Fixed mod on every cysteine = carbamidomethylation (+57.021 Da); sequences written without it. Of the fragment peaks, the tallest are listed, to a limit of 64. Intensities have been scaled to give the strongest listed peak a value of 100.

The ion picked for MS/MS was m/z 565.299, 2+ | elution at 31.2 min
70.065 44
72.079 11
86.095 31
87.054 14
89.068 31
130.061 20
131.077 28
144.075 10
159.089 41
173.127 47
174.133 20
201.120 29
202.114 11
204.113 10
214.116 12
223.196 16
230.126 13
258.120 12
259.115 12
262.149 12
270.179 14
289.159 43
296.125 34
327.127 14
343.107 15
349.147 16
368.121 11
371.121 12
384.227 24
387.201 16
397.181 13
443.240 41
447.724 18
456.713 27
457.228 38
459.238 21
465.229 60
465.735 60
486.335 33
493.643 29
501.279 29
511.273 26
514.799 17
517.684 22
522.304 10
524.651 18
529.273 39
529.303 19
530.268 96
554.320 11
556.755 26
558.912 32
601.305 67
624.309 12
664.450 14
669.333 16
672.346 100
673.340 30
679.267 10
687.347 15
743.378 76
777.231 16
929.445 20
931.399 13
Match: TVWAAASPGGGR
Confidence: 90%
Also possible: -
Formula: C49H76N16O15; Calculated monoisotopic mass: 1128.5676 Da; Bonds covered: 7 of 11; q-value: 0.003; Cleavage: one end was not made by the enzyme
Assignments: P immonium at 70.065, V immonium at 72.079, W immonium at 159.089, a2 at 173.127, b2 at 201.120, int AAA at 214.116, y3 at 289.159, b3 at 387.201, y5 at 443.240, y10-NH3^2+ at 456.713, y10^2+ at 465.229, y10^2+ iso1 at 465.735, a5 at 501.279, b5-H2O at 511.273, b5 at 529.273, y6 at 530.268, y7 at 601.305, b7-H2O at 669.333, y8 at 672.346, b7 at 687.347, y9 at 743.378, y10 at 929.445

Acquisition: Derived from Morus alba. The sample: material: suspension culture cells; extract: total protein, phenol extraction, tryptic digest; time: 24 h. Peptides were produced with trypsin as the protease. Precursors were fragmented using CID; instrument: 6550 iFunnel Q-TOF LC/MS.